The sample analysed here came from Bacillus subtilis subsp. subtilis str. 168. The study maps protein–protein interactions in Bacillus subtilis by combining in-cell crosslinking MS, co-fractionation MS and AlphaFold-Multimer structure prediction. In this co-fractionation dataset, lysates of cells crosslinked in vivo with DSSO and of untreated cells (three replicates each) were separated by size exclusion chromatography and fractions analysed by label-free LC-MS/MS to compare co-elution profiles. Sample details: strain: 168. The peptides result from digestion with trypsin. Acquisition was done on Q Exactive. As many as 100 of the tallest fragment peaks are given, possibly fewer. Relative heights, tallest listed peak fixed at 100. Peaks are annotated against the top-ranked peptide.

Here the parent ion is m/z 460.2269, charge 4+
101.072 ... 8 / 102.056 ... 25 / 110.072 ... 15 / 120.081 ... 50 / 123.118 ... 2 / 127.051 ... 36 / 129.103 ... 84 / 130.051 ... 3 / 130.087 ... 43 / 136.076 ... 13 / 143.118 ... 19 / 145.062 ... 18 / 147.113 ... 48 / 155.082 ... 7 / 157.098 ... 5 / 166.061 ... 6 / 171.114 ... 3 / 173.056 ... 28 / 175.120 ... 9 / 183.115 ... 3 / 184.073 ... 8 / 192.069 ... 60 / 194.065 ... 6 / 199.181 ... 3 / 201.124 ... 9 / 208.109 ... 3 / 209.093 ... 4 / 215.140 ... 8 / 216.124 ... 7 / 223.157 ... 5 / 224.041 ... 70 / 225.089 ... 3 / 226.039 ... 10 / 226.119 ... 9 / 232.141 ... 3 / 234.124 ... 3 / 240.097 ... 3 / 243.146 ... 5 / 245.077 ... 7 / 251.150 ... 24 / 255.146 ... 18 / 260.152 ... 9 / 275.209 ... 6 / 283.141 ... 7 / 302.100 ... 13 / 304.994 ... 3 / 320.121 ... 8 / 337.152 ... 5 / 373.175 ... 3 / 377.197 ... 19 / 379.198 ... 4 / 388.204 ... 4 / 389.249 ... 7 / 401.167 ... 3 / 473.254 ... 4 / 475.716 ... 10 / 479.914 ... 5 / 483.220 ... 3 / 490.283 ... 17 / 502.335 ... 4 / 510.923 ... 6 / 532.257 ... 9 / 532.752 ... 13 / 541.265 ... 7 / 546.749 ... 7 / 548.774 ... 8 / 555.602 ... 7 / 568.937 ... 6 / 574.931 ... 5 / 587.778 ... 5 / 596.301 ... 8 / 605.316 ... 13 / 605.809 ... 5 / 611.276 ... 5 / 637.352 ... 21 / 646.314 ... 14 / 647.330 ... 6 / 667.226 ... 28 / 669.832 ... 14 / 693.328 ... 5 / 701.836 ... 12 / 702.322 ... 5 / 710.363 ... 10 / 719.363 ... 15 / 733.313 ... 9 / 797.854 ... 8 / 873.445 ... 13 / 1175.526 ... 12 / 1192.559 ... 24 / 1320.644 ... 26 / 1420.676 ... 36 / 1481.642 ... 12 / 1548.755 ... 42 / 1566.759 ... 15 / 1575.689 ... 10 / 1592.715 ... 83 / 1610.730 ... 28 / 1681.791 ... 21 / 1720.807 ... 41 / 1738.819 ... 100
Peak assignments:
imm(Q): 101.07
imm(E): 102.06
a_2: 129.10
y_1-NH3: 130.09
y_1: 147.11
b_2: 157.10
y_2: 275.21
int(GDE): 302.10
a_4: 373.18
y_6-H2O^2+: 379.20
y_6^2+: 388.20
y_3: 389.25
b_4: 401.17
y_8^2+: 473.25
y_12^3+: 479.91
y_5: 647.33
b_6: 667.23
y_11^2+: 669.83
y_12-H2O^2+: 710.36
y_12^2+: 719.36
y_11-H2O: 1320.64
y_12-NH3: 1420.68
y_13-H2O: 1548.76
y_13: 1566.76
y_14: 1681.79
y_15-H2O: 1720.81
y_15: 1738.82
Best hit: VGDEVEIIGLQEENKK plus a calcium ion in place of two protons (+37.947 Da), site not determined
Match confidence: highly likely, 90%
Source protein: Elongation factor Tu (tuf, P33166); Organism: Bacillus subtilis; Precursor neutral mass: 1836.878 Da